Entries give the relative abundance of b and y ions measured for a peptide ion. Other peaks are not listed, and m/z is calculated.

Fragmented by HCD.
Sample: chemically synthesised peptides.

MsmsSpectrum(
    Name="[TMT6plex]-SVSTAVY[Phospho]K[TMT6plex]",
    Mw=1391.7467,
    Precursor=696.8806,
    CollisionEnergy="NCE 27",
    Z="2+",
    x=[317.202, 376.276, 416.271, 503.303, 604.350, 619.305, 675.387, 718.374, 774.456, 789.411, 890.459, 977.491, 1017.486, 1076.559],
    intensity=[400, 1000, 800, 450, 490, 640, 580, 430, 290, 560, 330, 570, 190, 240],
    ann=["b1", "y1", "b2", "b3", "b4", "y2", "b5", "y3", "b6", "y4", "y5", "y6", "b7", "y7"]
)

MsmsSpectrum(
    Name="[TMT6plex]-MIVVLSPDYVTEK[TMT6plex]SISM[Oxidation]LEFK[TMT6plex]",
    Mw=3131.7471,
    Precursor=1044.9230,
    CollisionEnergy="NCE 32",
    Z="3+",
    x=[361.211, 376.276, 474.295, 523.344, 573.363, 652.387, 672.432, 765.471, 778.960, 785.516, 843.481, 872.548, 894.005, 943.539, 967.557, 999.538, 1011.073, 1025.071, 1067.615, 1084.627, 1111.131, 1112.622, 1131.111, 1174.627, 1199.654, 1231.169, 1247.691, 1280.703, 1305.712, 1330.237, 1346.759, 1386.779, 1447.807, 1576.849],
    intensity=[750, 625, 792, 375, 958, 167, 1000, 125, 83, 708, 42, 625, 83, 42, 167, 125, 167, 125, 125, 208, 83, 42, 208, 208, 375, 125, 42, 125, 42, 83, 83, 83, 83, 42],
    ann=["b1", "y1", "b2", "y2", "b3", "y3", "b4", "y4", "y9^2", "b5", "y10^2", "b6", "y11^2", "y12^2", "b13^2", "y6", "b14^2", "y13^2", "b15^2", "b8", "b16^2", "y7", "y15^2", "y16^2", "y8", "y17^2", "b9", "y18^2", "b19^2", "y19^2", "b10", "y20^2", "b11", "b12"]
)

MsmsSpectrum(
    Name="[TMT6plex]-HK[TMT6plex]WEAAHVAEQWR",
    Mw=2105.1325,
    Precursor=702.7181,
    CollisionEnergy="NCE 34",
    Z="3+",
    x=[175.119, 361.198, 362.747, 367.229, 455.787, 463.236, 489.257, 520.308, 534.273, 555.827, 591.345, 618.299, 659.875, 689.337, 709.409, 744.927, 788.405, 809.449, 870.463, 873.478, 925.464, 966.518, 996.501, 1067.538, 1181.683, 1382.660],
    intensity=[1000, 90, 240, 280, 230, 210, 330, 730, 80, 650, 830, 90, 890, 800, 300, 230, 440, 230, 280, 240, 280, 260, 150, 210, 100, 130],
    ann=["y1", "y2", "b2^2", "b1", "b3^2", "y7^2", "y3", "b4^2", "y9^2", "b5^2", "b6^2", "y4", "b7^2", "y5", "b8^2", "b9^2", "y6", "b10^2", "y12^2", "b11^2", "y7", "b12^2", "y8", "y9", "b6", "y11"]
)

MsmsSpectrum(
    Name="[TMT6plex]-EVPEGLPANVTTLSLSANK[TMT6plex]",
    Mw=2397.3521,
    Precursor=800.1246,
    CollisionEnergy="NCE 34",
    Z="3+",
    x=[359.213, 376.276, 458.281, 490.319, 561.356, 648.388, 684.377, 741.398, 761.472, 848.504, 854.482, 961.588, 1022.572, 1062.636, 1136.615, 1163.683, 1235.683],
    intensity=[43, 174, 174, 261, 348, 609, 43, 174, 174, 348, 1000, 87, 87, 43, 87, 87, 87],
    ann=["b1", "y1", "b2", "y2", "y3", "y4", "b4", "b5", "y5", "y6", "b6", "y7", "b8", "y8", "b9", "y9", "b10"]
)

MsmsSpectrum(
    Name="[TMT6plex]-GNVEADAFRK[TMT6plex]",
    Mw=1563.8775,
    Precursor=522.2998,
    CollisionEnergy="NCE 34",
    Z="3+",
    x=[287.192, 340.226, 375.745, 401.235, 433.258, 468.777, 500.303, 533.298, 582.832, 595.312, 629.346, 639.854, 700.383, 815.410, 886.447],
    intensity=[10, 10, 1000, 50, 10, 220, 100, 20, 20, 20, 150, 20, 30, 290, 30],
    ann=["b1", "y3^2", "y4^2", "b2", "y5^2", "y6^2", "b3", "y7^2", "y8^2", "b9^2", "b4", "y9^2", "b5", "b6", "b7"]
)

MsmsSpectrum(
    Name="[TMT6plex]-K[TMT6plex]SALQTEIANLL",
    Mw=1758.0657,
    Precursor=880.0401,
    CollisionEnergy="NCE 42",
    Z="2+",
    x=[245.186, 544.347, 587.428, 608.869, 665.411, 674.460, 700.929, 745.497, 757.951, 858.581, 986.640, 1087.688, 1216.730, 1329.814],
    intensity=[30, 340, 60, 1000, 190, 40, 90, 60, 40, 70, 60, 30, 70, 10],
    ann=["y2", "b6^2", "b1", "b7^2", "b8^2", "b2", "b9^2", "b3", "b10^2", "b4", "b5", "b6", "b7", "b8"]
)

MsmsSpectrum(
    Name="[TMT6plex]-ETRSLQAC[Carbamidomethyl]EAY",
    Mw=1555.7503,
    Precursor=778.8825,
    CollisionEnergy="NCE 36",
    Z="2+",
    x=[182.081, 253.118, 359.213, 408.742, 460.260, 472.772, 508.290, 542.192, 588.306, 616.362, 652.827, 688.346, 703.394, 816.478, 944.536, 1015.573, 1097.504, 1175.604, 1198.552, 1304.647],
    intensity=[250, 100, 120, 50, 30, 230, 130, 20, 400, 60, 1000, 310, 30, 70, 140, 100, 20, 50, 200, 110],
    ann=["y1", "y2", "b1", "b5^2", "b2", "b6^2", "b7^2", "y4", "b8^2", "b3", "b9^2", "b10^2", "b4", "b5", "b6", "b7", "y9", "b8", "y10", "b9"]
)

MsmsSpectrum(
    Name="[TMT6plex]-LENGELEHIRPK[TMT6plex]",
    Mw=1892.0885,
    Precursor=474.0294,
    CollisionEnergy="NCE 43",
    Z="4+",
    x=[248.176, 293.862, 315.218, 343.254, 371.760, 376.276, 440.290, 472.297, 473.328, 504.811, 561.353, 586.340, 625.875, 629.430, 643.361, 654.385, 711.407, 772.404, 885.488],
    intensity=[30, 180, 110, 790, 350, 190, 690, 1000, 750, 550, 470, 280, 60, 30, 450, 70, 20, 240, 20],
    ann=["y4^3", "y5^3", "y3^2", "b1", "y4^2", "y1", "y5^2", "b2", "y2", "y6^2", "y7^2", "b3", "y8^2", "y3", "b4", "y9^2", "y10^2", "b5", "b6"]
)

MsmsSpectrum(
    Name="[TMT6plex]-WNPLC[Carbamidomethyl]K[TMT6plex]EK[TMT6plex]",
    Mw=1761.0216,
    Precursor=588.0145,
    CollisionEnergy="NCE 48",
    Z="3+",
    x=[376.276, 416.250, 431.792, 505.318, 511.807, 530.292, 568.349, 616.875, 627.345, 673.897, 740.429, 862.576, 900.460, 1022.607, 1135.691, 1232.744],
    intensity=[840, 900, 40, 440, 100, 1000, 40, 210, 100, 50, 90, 30, 50, 70, 30, 50],
    ann=["y1", "b1", "y3^2", "y2", "y4^2", "b2", "y5^2", "y6^2", "b3", "y7^2", "b4", "y3", "b5", "y4", "y5", "y6"]
)